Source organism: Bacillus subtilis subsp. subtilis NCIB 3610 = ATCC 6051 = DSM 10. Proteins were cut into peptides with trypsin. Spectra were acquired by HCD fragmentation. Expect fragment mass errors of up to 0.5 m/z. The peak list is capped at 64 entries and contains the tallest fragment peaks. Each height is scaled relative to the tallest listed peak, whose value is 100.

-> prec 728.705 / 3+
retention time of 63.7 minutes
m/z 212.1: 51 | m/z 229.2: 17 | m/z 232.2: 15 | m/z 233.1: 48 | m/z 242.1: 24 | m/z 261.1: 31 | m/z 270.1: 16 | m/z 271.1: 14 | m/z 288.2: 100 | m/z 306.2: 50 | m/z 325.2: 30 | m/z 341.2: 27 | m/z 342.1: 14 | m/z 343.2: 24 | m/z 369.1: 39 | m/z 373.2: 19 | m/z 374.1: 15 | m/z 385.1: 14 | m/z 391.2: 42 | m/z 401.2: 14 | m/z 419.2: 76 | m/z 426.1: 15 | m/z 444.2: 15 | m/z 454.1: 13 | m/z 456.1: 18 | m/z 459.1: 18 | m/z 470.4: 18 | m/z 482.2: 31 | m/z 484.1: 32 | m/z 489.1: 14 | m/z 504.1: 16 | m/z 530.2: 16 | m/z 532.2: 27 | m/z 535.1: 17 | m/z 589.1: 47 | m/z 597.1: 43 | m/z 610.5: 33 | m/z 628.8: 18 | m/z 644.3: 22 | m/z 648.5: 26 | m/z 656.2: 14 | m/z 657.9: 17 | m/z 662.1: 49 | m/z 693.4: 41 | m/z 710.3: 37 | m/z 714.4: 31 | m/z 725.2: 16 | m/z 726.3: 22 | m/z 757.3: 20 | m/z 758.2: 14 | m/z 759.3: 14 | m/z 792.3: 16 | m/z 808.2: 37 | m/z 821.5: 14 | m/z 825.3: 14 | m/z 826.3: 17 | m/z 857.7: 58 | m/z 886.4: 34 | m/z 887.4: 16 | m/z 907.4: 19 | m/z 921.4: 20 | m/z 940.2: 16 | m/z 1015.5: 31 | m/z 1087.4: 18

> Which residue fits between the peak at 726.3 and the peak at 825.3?
The gap is 99.0, which matches valine (V), residue mass 99.1.

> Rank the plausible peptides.
SIPNMTILNLFDVHPMEGR [99%]

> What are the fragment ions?
662.1 = y17+++, 589.1 = y5, 714.4 = y12++, 343.2 = y3-H2O, 726.3 = y6, 644.3 = b6, 757.3 = b7, 1087.4 = y9, 657.9 = y11++, 270.1 = a3, 940.2 = y8, 232.2 = y2, 825.3 = y7, 821.5 = y14++, 401.2 = y10+++

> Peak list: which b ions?
b6 and b7.

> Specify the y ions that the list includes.
y2, y5, y6, y7, y8, y9, y10, y11, y12, y14 and y17.